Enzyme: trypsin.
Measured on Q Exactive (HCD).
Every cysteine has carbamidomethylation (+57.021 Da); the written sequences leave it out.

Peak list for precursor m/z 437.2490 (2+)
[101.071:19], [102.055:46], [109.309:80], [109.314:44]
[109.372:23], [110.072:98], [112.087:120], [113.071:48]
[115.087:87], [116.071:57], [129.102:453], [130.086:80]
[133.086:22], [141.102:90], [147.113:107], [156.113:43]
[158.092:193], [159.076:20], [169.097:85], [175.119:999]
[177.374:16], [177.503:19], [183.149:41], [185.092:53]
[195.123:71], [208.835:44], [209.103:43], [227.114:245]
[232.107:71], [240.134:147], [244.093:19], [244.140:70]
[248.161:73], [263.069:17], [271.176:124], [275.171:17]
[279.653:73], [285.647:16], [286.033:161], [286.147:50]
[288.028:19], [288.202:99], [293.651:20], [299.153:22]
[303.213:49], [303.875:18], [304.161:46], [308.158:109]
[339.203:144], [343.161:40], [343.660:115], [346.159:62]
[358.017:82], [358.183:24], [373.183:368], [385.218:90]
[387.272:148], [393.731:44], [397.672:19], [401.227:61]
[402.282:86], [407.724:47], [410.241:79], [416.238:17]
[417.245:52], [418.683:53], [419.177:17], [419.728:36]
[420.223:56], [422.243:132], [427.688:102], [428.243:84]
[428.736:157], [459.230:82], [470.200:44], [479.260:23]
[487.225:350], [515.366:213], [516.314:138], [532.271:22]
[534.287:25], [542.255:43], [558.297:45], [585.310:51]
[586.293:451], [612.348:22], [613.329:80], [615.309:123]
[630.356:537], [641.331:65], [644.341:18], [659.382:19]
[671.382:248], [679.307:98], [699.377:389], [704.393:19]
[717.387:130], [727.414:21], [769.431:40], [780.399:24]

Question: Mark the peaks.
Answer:
175.119	y1 +R
288.202	y2 +L
387.272	y3 +V
516.314	y4 +E
630.356	y5 +N
393.731	y6^2+ +R
244.140	b2 +SR
358.183	b3 +N
487.225	b4 +E
586.293	b5 +V
293.651	b5^2+
699.377	b6 +L
158.092	y1-NH3
271.176	y2-NH3
612.348	y5-H2O
613.329	y5-NH3
769.431	y6-NH3
385.218	y6-NH3^2+
227.114	b2-NH3
470.200	b4-NH3
459.230	a4
558.297	a5
671.382	a6
428.243	p-H2O^2+
428.736	p-NH3^2+
244.093	internal-NE
343.161	internal-NEV
102.055	immonium E
112.087	immonium R-NH3

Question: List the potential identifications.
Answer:
#1 SRNEVLR - 0.90

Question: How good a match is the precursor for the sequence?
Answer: The m/z should be 437.2487 in theory, so the error is +0.7 ppm.

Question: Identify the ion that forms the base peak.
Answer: m/z 175.119 is y1: the last residue (R), charge 1+.